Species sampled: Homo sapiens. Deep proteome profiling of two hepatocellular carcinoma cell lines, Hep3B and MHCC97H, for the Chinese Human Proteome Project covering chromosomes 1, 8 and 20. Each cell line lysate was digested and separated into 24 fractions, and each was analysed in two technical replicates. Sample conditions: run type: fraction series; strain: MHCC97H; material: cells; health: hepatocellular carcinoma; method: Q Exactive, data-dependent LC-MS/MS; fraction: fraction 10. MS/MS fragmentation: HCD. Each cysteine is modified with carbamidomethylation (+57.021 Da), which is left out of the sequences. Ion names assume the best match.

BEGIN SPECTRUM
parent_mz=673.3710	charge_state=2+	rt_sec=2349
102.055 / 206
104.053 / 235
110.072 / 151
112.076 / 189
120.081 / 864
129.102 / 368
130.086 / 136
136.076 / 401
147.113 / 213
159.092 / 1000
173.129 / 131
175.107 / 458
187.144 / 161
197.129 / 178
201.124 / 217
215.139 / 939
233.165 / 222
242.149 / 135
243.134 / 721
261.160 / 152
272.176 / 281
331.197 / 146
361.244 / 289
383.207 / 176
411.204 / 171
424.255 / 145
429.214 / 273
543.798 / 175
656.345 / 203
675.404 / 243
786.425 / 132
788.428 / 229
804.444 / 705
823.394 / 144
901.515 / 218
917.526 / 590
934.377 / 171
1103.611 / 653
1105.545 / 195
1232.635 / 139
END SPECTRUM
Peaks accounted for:
y1 +K: 147.113
y3 +TL: 361.244
y6 +NTV: 675.404
y7 +E: 804.444
y8 +L: 917.526
y9 +W: 1103.611
b2 +IE: 243.134
b3 +W: 429.214
y1-H2O: 129.102
y1-NH3: 130.086
y5-H2O++: 272.176
y7-H2O: 786.425
y9-NH3++: 543.798
b3-H2O: 411.204
a2: 215.139
TV-CO internal: 173.129
TV internal: 201.124
imm(E): 102.055
imm(W): 159.092
Leading candidate: IEWLENTVTLK - 99%
Molecular formula: C62H100N14O19 | Error: -1.1 ppm | Explained intensity: 60% | Backbone bonds with an ion: 6 of 10 | Species: Homo sapiens | Measured neutral mass: 1344.727 Da